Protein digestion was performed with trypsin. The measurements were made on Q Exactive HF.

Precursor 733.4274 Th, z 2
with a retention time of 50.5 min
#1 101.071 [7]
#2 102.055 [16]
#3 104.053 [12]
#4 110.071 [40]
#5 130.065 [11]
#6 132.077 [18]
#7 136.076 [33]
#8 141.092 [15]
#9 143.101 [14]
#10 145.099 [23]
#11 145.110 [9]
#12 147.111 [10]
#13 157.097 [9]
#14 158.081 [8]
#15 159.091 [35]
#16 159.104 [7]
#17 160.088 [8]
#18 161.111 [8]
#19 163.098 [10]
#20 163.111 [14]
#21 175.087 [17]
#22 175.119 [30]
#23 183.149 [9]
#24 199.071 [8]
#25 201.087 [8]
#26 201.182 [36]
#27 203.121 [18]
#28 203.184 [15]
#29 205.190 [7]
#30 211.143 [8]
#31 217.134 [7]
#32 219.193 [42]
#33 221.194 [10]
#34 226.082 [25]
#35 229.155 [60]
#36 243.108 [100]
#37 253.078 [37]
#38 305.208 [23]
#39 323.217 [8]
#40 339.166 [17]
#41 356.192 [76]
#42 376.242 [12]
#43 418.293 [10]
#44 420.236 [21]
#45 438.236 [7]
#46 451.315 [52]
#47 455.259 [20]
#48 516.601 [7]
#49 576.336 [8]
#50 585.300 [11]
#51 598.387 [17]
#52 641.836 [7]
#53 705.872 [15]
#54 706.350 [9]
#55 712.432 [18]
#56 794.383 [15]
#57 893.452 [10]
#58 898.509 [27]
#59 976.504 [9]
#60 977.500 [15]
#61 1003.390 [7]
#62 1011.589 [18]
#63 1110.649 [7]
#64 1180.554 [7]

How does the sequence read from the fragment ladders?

The precursor ion (m/z 733.4274, charge 2+) has a neutral mass of 1464.840 Da.

For the y series, read from the C-terminus and start from water plus a proton (19.018):
y1 451.315: +432.297 = K(+304.21)
y2 598.387: +147.072 = F
y3 712.432: +114.045 = N
y4 898.509: +186.077 = W
y5 1011.589: +113.080 = L/I
y6 1110.649: +99.060 = V
Remaining mass between the last y ion and MH+: 355.20 = a gap, not read here

b-ion ladder, read starting at the N-terminus, from a single proton (1.007):
b2 243.108: +242.101 = perhaps N + Q (order unknown)
b3 356.192: +113.084 = L/I
b4 455.259: +99.067 = V

Together the steps give <gap 242.101>LVLWNFK[iTRAQ8plex], with each open stretch written as its mass. Each L may be isoleucine.

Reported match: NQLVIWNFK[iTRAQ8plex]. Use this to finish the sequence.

NQ weighs 242.102, for the gap of 242.101.
Total: 1464.840 Da calculated, 1464.840 Da from the precursor.

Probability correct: 0.99
Fragment annotation: 451.315 y1 | 598.387 y2 | 712.432 y3 | 898.509 y4 | 1011.589 y5 | 1110.649 y6 | 243.108 b2 | 356.192 b3 | 455.259 b4 | 226.082 b2-NH3 | 339.166 b3-NH3 | 438.236 b4-NH3 | 101.071 Imm-Q | 159.091 Imm-W